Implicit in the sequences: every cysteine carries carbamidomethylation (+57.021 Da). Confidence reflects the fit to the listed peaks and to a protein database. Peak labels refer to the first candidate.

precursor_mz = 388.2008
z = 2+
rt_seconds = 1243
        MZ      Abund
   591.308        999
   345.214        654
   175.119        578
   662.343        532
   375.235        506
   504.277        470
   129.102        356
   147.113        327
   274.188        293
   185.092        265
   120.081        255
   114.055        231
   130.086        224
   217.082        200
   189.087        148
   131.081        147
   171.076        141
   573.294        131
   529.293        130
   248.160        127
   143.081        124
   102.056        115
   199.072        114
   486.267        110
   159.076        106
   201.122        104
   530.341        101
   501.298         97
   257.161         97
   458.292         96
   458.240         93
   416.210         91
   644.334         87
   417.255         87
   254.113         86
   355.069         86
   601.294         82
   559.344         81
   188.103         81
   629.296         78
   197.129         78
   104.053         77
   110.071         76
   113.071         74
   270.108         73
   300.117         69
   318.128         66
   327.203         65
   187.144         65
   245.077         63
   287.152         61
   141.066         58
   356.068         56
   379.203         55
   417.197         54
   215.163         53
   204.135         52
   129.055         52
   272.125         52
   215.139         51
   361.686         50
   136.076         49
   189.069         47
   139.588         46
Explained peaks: 175.119 y1 +R; 274.188 y2 +V; 375.235 y3 +T; 504.277 y4 +E; 591.308 y5 +S; 662.343 y6 +A; 114.055 b1 +(ac)-A; 185.092 b2 +A; 272.125 b3 +S; 257.161 y2-NH3; 486.267 y4-H2O; 573.294 y5-H2O; 287.152 y5-H2O^2; 644.334 y6-H2O; 254.113 b3-H2O; 131.081 internal-AS-CO; 141.066 internal-AS-H2O; 159.076 internal-AS; 189.087 internal-SE-CO; 199.072 internal-SE-H2O; 201.122 internal-TV; 217.082 internal-SE; 300.117 internal-SET-H2O; 318.128 internal-SET; 417.197 internal-SETV; 102.056 imm. E
Shortlist: {"(ac)-AASETVR": "99%"}
Chemical formula: C31H54N10O13
Calculated monoisotopic mass: 774.3872 Da
Mass error: -0.2 ppm
Backbone bonds with an ion: 6 of 6
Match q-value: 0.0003
From protein: Coilin (COIL, P38432)
Residues: 2-8
Order not fixed by the main ion series: none

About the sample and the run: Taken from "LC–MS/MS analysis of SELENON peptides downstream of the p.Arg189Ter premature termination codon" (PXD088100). Material from Homo sapiens was analysed. Sample conditions: strain: HEK293; material: cultured cells; genotype: expressing wild-type SELENON (FLAG-tagged); treatment: sodium selenite; dose: 1 µM; extract: whole-cell lysate, gel-separated. Protein digestion was performed with trypsin. Peptides were fragmented with HCD and the spectra were recorded on Q Exactive.